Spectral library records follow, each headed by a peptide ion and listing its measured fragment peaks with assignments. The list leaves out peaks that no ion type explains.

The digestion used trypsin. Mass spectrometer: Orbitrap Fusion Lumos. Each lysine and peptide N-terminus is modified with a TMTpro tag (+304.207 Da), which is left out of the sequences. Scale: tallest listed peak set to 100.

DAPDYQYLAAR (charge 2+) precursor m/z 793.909
(305.215 8) <cleaved tag>
(317.192 3) <y3>
(420.241 30) <b1>
(491.277 14) <b2>
(504.208 6) <PDYQ internal>
(593.339 6) <y5>
(667.270 7) <PDYQY internal>
(703.358 29) <b4>
(784.901 4) <p-H2O^2+>
(866.424 9) <b5>
(884.461 64) <y7>
(982.463 5) <y8-NH3>
(994.479 16) <b6>
(1096.542 23) <y9>
(1157.546 9) <b7>
(1167.578 100) <y10>
Confidence: firm

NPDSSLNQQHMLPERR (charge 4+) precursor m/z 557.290
(175.118 12) <y1>
(213.087 8) <PD internal>
(279.161 1) <y4^2+>
(305.213 5) <cleaved tag>
(331.220 6) <y2>
(391.262 8) <a1>
(401.219 3) <y6^2+>
(419.257 100) <b1>
(469.752 8) <y7^2+>
(525.271 3) <y8-NH3^2+>
(533.780 7) <y8^2+>
(540.288 9) <y4-NH3>
(589.299 7) <y9-NH3^2+>
(597.810 11) <y9^2+>
(631.336 11) <b3>
(646.319 10) <y10-NH3^2+>
(653.370 5) <y5-NH3>
(654.832 42) <y10^2+>
(670.402 3) <y5>
(700.358 6) <b4-H2O>
(711.374 17) <y11^2+>
(754.890 16) <y12^2+>
(784.414 6) <y6-NH3>
(787.389 7) <b5-H2O>
(789.895 9) <y13-NH3^2+>
(798.405 39) <y13^2+>
(801.444 3) <y6>
(805.398 9) <b5>
(846.919 2) <y14-H2O^2+>
(847.415 4) <y14-H2O^2+ M+1>
(855.918 9) <y14^2+>
(921.468 4) <y7-NH3>
(938.502 2) <y7>
(1049.532 1) <y8-NH3>
Confidence: firm